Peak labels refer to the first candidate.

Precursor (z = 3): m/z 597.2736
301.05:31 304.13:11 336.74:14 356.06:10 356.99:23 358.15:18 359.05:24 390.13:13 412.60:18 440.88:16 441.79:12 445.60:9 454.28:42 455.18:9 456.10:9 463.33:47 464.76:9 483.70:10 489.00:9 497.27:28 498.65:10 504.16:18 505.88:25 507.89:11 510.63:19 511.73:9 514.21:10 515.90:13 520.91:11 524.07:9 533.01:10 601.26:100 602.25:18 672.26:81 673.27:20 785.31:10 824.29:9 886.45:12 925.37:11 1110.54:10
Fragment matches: 390.13 [y(4)], 504.16 [y(5)], 601.26 [y(6)], 672.26 [y(7)], 336.74 [y(7)++], 785.31 [y(8)], 483.70 [y(9)++], 440.88 [y(12)+++], 356.99 [b(3)], 304.13 [b(5)++], 356.06 [b(6)++], 824.29 [b(7)], 412.60 [b(7)++], 454.28 [b(8)-H3PO4++], 301.05 [y(6)++ or y(3)-H2O], 602.25 [y(6) M+1], 673.27 [y(7) M+1]
Candidate peptides:
#1 KNNIHCNT(+79.97)IAPNAGSR	99%
Elemental formula: C69H117N26O26PS
Calculated monoisotopic mass: 1788.8091 Da
Error: -5.6 ppm
Intensity explained: 57%
Neutral mass: 1788.799 Da
Residues the ladder does not order: K1-N3, A13-R16

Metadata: The study's record names Rattus norvegicus and Mus musculus. Immunoprecipitation, SDS-PAGE with Coomassie stain; interactome lanes cut into seven slices or single protein bands excised; in-gel trypsin digestion, C18 desalting; LC-MS/MS on Orbitrap Elite and Orbitrap Fusion Lumos. Fragment tolerance: 0.5 m/z.